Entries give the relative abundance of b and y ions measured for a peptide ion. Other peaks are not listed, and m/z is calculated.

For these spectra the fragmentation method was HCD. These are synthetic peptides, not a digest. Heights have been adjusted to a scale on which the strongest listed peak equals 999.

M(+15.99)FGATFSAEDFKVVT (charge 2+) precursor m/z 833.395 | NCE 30
120.066	45	y1
219.134	122	y2
295.111	999	b2
318.202	19	y3
352.133	739	b3
423.170	321	b4
446.297	179	y4
524.217	164	b5
593.366	110	y5
671.286	66	b6
674.798	18	b12^2
708.393	51	y6
724.332	127	b13^2
758.318	29	b7
759.877	16	y14^2
773.866	14	b14^2
829.355	27	b8
837.435	38	y7
958.398	31	b9
995.504	105	y9
1073.424	86	b10
1142.573	109	y10
1220.493	64	b11
1243.620	102	y11
1314.658	38	y12
1348.588	26	b12
1371.679	109	y13
1447.656	29	b13
1518.747	19	y14

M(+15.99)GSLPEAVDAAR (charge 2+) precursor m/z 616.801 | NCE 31
175.119	22	y1
205.064	328	b2
246.156	8	y2
292.096	191	b3
317.193	78	y3
405.180	23	b4
414.714	120	y8^2
432.220	41	y4
471.256	13	y9^2
531.289	31	y5
602.326	101	y6
731.368	55	y7
828.421	999	y8
941.505	121	y9
1028.537	49	y10
1085.559	34	y11

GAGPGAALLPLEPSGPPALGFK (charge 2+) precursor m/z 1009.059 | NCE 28
147.113	18	y1
186.087	4	b3
283.140	33	b4
294.181	11	y2
351.203	58	y3
411.199	136	b6
464.287	19	y4
482.236	135	b7
535.324	10	y5
550.293	62	y11^2
595.320	332	b8
632.377	12	y6
655.361	27	y13^2
708.404	590	b9
711.903	13	y14^2
729.429	79	y7
786.451	48	y8
805.457	16	b10
873.483	12	y9
916.519	37	y19^2
918.541	22	b11
945.030	31	y20^2
970.536	355	y10
1047.583	68	b12
1099.578	48	y11
1212.662	25	y12
1288.690	7	b15
1309.715	999	y13
1422.799	164	y14
1535.883	77	y15
1606.920	43	y16

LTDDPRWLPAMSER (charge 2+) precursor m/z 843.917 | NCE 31
175.119	28	y1
215.139	3	b2
391.194	2	y3
445.193	3	b4
593.271	2	y5
621.824	999	y10^2
679.338	15	y11^2
690.324	28	y6
698.347	4	b6
803.408	14	y7
884.426	3	b7
989.487	22	y8
997.510	9	b8
1165.600	3	b10
1296.641	4	b11
1383.673	3	b12
1512.715	9	b13

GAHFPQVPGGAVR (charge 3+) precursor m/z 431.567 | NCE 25
129.066	6	b2
175.119	19	y1
255.627	8	b5^2
266.125	45	b3
274.187	4	y2
278.664	999	y6^2
319.656	85	b6^2
328.198	11	y7^2
369.190	54	b7^2
392.227	6	y8^2
402.246	47	y4
413.193	138	b4
417.716	5	b8^2
459.267	222	y5
510.246	21	b5
510.257	21	b11^2
556.320	979	y6
638.305	328	b6
655.389	22	y7
737.373	189	b7

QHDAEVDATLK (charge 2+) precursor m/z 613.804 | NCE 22
147.113	156	y1
260.197	93	y2
266.125	358	b2
361.245	75	y3
381.152	91	b3
432.282	305	y4
484.209	214	b9^2
547.309	198	y5
549.775	424	y10^2
581.231	36	b5
646.377	386	y6
680.300	31	b6
775.420	252	y7
795.327	95	b7
846.457	336	y8
961.484	999	y9
967.412	48	b9
1080.496	31	b10

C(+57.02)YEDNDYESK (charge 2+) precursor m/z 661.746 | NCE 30
147.113	92	y1
234.145	358	y2
324.101	327	b2
363.187	144	y3
453.144	149	b3
526.251	238	y4
568.171	49	b4
581.730	24	y9^2
641.278	113	y5
682.214	9	b5
755.321	206	y6
797.241	38	b6
870.348	497	y7
999.390	999	y8
1162.453	206	y9

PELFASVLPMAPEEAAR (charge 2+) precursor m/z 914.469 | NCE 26
175.119	127	y1
227.103	275	b2
340.187	339	b3
446.236	48	y4
487.255	157	b4
542.776	54	y10^2
558.292	130	b5
645.324	135	b6
671.345	54	y13^2
672.331	132	y6
743.368	84	y7
744.393	108	b7
857.477	158	b8
971.461	999	y9
1084.546	449	y10
1085.570	329	b10
1183.614	123	y11
1270.646	208	y12
1341.683	131	y13
1488.752	56	y14

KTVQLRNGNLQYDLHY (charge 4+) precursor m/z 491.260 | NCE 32
182.081	337	y1
230.150	20	b2
319.140	358	y2
329.218	20	b3
355.661	26	y5^2
363.735	35	b6^2
420.756	24	b7^2
432.224	152	y3
449.267	103	b8^2
506.288	999	b9^2
547.251	183	y4
562.830	272	b10^2
594.320	18	b15^3
626.860	65	b11^2
710.314	377	y5
838.373	24	y6
1011.569	36	b9

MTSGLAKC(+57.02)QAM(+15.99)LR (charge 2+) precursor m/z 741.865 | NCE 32
175.119	442	y1
233.095	351	b2
320.127	88	b3
377.149	318	b4
435.238	153	y3
461.733	117	y7^2
490.233	220	b5
497.252	342	y8^2
506.276	271	y4
553.794	108	y9^2
561.270	125	b6
582.305	392	y10^2
625.821	869	y11^2
634.334	295	y5
676.345	443	y12^2
794.365	999	y6
922.460	842	y7
993.497	935	y8
1163.602	155	y10
1250.634	236	y11